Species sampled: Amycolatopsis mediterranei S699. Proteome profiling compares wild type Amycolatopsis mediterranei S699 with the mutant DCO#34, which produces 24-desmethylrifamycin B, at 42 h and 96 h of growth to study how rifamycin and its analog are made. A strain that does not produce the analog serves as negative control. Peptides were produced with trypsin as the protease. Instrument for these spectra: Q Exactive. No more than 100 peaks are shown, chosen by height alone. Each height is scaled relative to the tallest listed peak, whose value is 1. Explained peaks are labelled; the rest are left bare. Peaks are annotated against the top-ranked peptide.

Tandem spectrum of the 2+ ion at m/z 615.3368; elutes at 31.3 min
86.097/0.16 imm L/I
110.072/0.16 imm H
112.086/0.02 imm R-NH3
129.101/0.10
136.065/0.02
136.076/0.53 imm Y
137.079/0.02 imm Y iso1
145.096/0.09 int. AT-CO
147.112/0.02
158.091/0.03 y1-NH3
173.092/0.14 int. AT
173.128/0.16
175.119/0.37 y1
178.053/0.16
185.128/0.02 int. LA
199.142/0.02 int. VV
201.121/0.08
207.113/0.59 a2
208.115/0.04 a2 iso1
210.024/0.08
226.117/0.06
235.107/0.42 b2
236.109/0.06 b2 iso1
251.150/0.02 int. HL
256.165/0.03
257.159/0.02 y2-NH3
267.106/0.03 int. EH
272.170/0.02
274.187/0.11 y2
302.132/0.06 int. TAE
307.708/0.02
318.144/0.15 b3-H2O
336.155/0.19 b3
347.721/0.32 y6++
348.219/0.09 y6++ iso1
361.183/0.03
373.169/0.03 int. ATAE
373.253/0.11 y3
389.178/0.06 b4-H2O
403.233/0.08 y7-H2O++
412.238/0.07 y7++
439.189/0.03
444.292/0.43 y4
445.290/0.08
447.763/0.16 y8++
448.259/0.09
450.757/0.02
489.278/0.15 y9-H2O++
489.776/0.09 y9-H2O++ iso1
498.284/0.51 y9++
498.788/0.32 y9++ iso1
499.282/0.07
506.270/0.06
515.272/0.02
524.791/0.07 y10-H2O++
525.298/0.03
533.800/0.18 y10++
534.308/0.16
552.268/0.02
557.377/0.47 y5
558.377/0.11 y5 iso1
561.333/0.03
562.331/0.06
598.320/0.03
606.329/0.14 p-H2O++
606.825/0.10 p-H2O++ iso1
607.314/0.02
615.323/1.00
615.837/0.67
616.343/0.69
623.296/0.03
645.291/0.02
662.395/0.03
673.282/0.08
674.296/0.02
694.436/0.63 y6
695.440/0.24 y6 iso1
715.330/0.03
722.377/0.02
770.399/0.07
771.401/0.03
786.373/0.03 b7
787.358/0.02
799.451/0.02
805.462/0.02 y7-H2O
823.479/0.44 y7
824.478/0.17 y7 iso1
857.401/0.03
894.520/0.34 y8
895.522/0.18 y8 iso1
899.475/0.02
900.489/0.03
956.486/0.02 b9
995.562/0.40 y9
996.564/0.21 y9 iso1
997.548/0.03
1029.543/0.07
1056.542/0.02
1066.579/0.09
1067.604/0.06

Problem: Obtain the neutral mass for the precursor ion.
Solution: 1228.659 Da, the result of (m/z minus 1.00728) times 2.

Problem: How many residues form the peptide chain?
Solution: It contains 11 residues.

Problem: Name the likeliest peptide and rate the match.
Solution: YATAEHLAVVR - 0.99

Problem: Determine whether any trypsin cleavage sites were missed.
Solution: Missed sites: 0.

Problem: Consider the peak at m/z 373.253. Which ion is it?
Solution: m/z 373.253 corresponds to y3, i.e. the last 3 residues (VVR), charge 1+.